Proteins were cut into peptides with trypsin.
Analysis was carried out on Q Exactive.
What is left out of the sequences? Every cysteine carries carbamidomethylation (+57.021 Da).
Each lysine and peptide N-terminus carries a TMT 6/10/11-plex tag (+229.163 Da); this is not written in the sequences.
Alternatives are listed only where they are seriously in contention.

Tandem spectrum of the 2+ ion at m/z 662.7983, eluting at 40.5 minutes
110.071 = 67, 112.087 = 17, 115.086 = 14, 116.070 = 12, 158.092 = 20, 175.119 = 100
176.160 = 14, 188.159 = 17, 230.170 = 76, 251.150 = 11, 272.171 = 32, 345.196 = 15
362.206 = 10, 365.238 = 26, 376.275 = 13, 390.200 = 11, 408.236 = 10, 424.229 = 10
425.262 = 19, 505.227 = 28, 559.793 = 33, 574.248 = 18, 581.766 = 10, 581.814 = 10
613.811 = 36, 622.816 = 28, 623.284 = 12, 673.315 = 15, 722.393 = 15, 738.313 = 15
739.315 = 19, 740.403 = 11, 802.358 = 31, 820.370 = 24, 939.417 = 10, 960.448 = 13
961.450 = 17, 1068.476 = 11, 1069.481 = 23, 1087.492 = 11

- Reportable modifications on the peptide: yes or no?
  Yes, the following: phosphorylation on S3.

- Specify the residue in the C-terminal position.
  Arginine (R)

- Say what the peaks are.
  175.119 [y1] | 425.262 [y3] | 820.370 [y6] | 390.200 [b1] | 505.227 [b2] | 158.092 [y1-NH3] | 408.236 [y3-NH3] | 722.393 [y6-H3PO4] | 574.248 [b3-H3PO4] | 673.315 [b4-H3PO4] | 802.358 [b5-H3PO4] | 939.417 [b6-H3PO4] | 362.206 [a1] | 613.811 [precursor-H3PO4++] | 251.150 [int. HL] | 110.071 [H immonium] | 112.087 [R-NH3 immonium] | 230.170 [whole tag]

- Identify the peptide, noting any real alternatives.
    CDS[Phospho]VEHLR (confidence 0.99)

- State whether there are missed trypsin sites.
  Missed cleavages: none.

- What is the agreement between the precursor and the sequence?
  Referenced to the computed m/z of 662.7995, the error is -1.9 ppm.

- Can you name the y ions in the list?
  y1, y3 and y6.

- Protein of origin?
  SH3 domain-binding protein 5-like (SH3BP5L, Q7L8J4), residues 348 to 355.